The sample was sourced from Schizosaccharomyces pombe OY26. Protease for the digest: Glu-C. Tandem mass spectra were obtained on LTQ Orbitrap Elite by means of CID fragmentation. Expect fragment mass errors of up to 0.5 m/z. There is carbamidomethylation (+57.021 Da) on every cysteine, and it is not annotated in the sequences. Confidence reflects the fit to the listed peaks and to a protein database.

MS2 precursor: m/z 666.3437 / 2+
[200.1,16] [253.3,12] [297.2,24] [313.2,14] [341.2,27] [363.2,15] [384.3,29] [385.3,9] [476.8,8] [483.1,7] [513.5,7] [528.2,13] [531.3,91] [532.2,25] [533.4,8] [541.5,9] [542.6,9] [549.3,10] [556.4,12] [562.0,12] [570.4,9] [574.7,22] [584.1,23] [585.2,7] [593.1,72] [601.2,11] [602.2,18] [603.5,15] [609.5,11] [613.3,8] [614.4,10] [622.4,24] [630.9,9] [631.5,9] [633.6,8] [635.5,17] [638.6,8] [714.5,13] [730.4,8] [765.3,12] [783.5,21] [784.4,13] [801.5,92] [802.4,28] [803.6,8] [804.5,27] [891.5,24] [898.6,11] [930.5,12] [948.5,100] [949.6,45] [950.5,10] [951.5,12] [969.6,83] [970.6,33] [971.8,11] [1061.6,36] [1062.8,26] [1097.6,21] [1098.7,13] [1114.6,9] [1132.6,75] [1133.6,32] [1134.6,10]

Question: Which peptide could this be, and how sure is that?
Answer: AKAIGSGSEPAKSE
Confidence: firm, 99%
Other possibilities: none close

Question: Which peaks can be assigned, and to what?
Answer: 200.1: b2+, 363.2: y3+, 384.3: b4+, 385.3: b4+ 13C, 513.5: y5-H2O+, 528.2: b6+, 531.3: y5+, 532.2: y5+ 13C, 593.1: b13++, 630.9: y13++, 730.4: y7-NH3+, 783.5: b9-H2O+, 801.5: b9+, 802.4: b9+ 13C, 804.5: y8+, 891.5: y9+, 898.6: b10+, 930.5: y10-H2O+, 948.5: y10+, 949.6: y10+ 13C, 951.5: b11-H2O+, 969.6: b11+, 970.6: b11+ 13C, 1061.6: y11+, 1097.6: b12+, 1098.7: b12+ 13C, 1114.6: y12-H2O+, 1132.6: y12+, 1133.6: y12+ 13C

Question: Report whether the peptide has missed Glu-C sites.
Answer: The peptide contains none.

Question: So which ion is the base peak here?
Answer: The ion observed at m/z 948.5 is y10+. It represents the last 10 residues (GSGSEPAKSE), charge 1+.

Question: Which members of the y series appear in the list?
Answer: y3, y5, y8, y9, y10, y11, y12 and y13.

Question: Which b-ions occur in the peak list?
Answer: b2, b4, b6, b9, b10, b11, b12 and b13.